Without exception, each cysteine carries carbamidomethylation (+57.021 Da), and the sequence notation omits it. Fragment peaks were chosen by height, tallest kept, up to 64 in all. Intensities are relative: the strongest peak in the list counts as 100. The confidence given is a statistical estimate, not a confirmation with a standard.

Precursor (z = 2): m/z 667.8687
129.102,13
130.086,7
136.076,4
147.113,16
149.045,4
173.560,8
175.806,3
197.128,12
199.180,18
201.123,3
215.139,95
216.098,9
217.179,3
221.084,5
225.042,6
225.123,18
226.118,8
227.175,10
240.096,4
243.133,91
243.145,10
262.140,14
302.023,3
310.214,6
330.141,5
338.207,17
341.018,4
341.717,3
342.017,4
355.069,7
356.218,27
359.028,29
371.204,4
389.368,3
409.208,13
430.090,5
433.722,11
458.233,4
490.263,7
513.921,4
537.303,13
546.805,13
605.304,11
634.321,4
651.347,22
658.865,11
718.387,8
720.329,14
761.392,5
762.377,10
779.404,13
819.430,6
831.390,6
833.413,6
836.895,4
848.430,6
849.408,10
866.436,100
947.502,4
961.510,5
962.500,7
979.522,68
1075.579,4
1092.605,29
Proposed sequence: ELLLSQNKFDK - 99%
Chemical formula: C60H99N15O19; Monoisotopic mass: 1333.7242 Da; Error: -1.0 ppm; Explained intensity: 79%; Stretches of unproven order: E1-L2
Peak labels:
129.102,13 <y1-H2O>
130.086,7 <y1-NH3>
136.076,4 <?>
147.113,16 <y1>
149.045,4 <?>
173.560,8 <?>
175.806,3 <?>
197.128,12 <?>
199.180,18 <LL-CO internal>
201.123,3 <LS internal>
215.139,95 <a2>
216.098,9 <SQ internal>
217.179,3 <?>
221.084,5 <?>
225.042,6 <?>
225.123,18 <b2-H2O>
226.118,8 <?>
227.175,10 <LL internal>
240.096,4 <?>
243.133,91 <b2>
243.145,10 <NK internal>
262.140,14 <y2>
302.023,3 <?>
310.214,6 <?>
330.141,5 <SQN internal>
338.207,17 <b3-H2O>
341.018,4 <?>
341.717,3 <?>
342.017,4 <?>
355.069,7 <?>
356.218,27 <b3>
359.028,29 <?>
371.204,4 <QNK internal>
389.368,3 <?>
409.208,13 <y3>
430.090,5 <?>
433.722,11 <y7++>
458.233,4 <SQNK internal>
490.263,7 <y8++>
513.921,4 <?>
537.303,13 <y4>
546.805,13 <y9++>
605.304,11 <?>
634.321,4 <y5-NH3>
651.347,22 <y5>
658.865,11 <precursor-H2O++>
718.387,8 <?>
720.329,14 <?>
761.392,5 <y6-H2O>
762.377,10 <y6-NH3>
779.404,13 <y6>
819.430,6 <?>
831.390,6 <?>
833.413,6 <?>
836.895,4 <?>
848.430,6 <y7-H2O>
849.408,10 <y7-NH3>
866.436,100 <y7>
947.502,4 <?>
961.510,5 <y8-H2O>
962.500,7 <y8-NH3>
979.522,68 <y8>
1075.579,4 <y9-NH3>
1092.605,29 <y9>

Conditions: Proteolysis: trypsin. Acquired on Orbitrap Fusion.